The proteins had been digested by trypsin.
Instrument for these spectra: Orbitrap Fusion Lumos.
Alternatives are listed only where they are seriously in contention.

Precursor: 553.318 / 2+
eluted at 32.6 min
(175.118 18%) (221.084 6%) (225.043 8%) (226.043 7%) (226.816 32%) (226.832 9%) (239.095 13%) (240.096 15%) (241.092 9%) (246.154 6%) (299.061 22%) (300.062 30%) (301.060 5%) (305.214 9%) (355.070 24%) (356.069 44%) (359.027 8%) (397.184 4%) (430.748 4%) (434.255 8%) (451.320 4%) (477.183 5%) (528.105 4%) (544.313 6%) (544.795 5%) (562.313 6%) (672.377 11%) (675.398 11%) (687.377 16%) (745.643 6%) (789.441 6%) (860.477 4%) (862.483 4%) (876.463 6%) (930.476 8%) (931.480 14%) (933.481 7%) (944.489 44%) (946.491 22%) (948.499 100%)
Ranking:
  (+304.21)-Q(+0.98)QLANAR, 35%
  (+304.21)-ELQNAAR, 25%
  (+304.21)-QELANAR, 15%
  other, 25%
Another sequence also explains some of the peaks.
Measured neutral mass: 1104.621 Da
Explained peaks, taking the likeliest candidate: y1 at 175.12, y2 at 246.15, cleaved tag at 305.21, b1 at 434.26, y5 at 544.31, b2 at 562.31, y6 at 672.38, b3 at 675.40, b5 at 860.48